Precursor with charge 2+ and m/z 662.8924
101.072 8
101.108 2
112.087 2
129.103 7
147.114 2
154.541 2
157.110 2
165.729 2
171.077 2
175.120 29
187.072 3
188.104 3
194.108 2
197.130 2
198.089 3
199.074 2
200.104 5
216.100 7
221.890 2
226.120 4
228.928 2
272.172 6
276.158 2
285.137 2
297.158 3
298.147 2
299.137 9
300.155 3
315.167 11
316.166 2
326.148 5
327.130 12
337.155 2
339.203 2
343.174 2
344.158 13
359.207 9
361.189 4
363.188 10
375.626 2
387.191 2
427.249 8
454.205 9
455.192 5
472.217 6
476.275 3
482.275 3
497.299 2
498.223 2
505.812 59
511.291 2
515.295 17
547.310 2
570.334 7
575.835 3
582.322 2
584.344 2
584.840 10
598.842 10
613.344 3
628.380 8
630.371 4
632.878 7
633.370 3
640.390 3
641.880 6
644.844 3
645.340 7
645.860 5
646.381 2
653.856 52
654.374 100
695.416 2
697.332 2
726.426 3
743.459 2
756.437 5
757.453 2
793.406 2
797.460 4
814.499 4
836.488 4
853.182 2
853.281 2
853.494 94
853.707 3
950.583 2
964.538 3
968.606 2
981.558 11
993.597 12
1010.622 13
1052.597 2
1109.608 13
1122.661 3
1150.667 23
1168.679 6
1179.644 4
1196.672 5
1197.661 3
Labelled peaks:
* 175.120 = y1
* 630.371 = y5
* 743.459 = y6
* 814.499 = y7
* 1010.622 = y9
* 505.812 = y9^2
* 570.334 = y10^2
* 1196.672 = y11
* 598.842 = y11^2
* 315.167 = b3
* 511.291 = b5
* 582.322 = b6
* 695.416 = b7
* 1150.667 = b11
* 575.835 = b11^2
* 157.110 = y1-H2O
* 613.344 = y5-NH3
* 726.426 = y6-NH3
* 797.460 = y7-NH3
* 993.597 = y9-NH3
* 497.299 = y9-NH3^2
* 1179.644 = y11-NH3
* 297.158 = b3-H2O
* 298.147 = b3-NH3
* 339.203 = b7-H2O^2
* 101.108 = a1
* 654.374 = precursor-NH3^2
* 112.087 = imm(R-NH3)
ID: KGEPVAIGRLER, 99%
Mods: none
Molecular formula: C57H101N19O17
Bonds covered: 7 of 11
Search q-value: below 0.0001
Source protein: Ferredoxin-NADP+ reductase (DEACI_2509, A0A8S0VXP4)
Residues: 107-118
Measured neutral mass: 1323.770 Da
Order taken from the database: P4-V5, G8-E11
Likely co-fragmented peptide: QSGAQPQLGVSPR (2+, m/z 662.86): b2 216.100, y2 272.172, b4 344.158, y3 359.207, b5 472.217, y5 515.295, y6 628.380, b7 697.332, y7 756.437, y8 853.494, y9 981.558, y10 1052.597, y11 1109.608

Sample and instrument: In terms of species, the sample is from Acididesulfobacillus acetoxydans. Recorded for this sample: strain: DSM 29876; material: cells; medium: anoxic basal medium with glycerol and yeast extract; time: mid-exponential phase; treatment: nitrate as electron acceptor (20 mM nitrate). Proteolysis: trypsin. Note that the data were acquired on Orbitrap Exploris 480 with HCD fragmentation.